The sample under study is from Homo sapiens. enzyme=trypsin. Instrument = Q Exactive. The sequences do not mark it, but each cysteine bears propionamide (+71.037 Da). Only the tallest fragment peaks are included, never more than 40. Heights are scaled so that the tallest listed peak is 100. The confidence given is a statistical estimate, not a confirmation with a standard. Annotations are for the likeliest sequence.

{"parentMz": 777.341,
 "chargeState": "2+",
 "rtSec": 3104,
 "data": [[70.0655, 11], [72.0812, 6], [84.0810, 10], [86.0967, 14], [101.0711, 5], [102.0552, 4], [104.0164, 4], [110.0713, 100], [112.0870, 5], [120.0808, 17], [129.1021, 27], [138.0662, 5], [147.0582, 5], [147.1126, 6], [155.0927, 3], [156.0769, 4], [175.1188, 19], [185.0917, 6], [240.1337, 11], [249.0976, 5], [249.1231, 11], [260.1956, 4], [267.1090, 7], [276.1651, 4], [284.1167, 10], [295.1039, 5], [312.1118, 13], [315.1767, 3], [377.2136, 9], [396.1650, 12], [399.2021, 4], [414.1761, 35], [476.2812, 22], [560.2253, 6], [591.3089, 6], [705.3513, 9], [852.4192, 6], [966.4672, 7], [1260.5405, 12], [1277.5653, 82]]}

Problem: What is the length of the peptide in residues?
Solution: It contains 12 residues.

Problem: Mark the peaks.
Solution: 72.0812 (Imm-V), 102.0552 (Imm-E), 110.0713 (Imm-H), 112.0870 (Imm-R-NH3), 120.0808 (Imm-F), 175.1188 (y1), 249.0976 (internal-EH-H2O), 249.1231 (a2), 267.1090 (internal-EH), 276.1651 (y2), 284.1167 (internal-HC-CO), 312.1118 (internal-HC), 377.2136 (y3), 396.1650 (b3-H2O), 414.1761 (b3), 476.2812 (y4), 591.3089 (y5), 705.3513 (y6), 852.4192 (y7), 966.4672 (y8), 1260.5405 (y10-NH3), 1277.5653 (y10)

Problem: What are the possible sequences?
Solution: FEHCNFNDVTTR
Estimated probability: 99%

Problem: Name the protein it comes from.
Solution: CD59 glycoprotein (CD59, P13987), residues 67 to 78.

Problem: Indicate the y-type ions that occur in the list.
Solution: y1, y2, y3, y4, y5, y6, y7, y8 and y10.

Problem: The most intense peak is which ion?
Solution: You are looking at Imm-H at m/z 110.0713, which corresponds to the immonium ion of histidine.

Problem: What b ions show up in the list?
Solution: b3.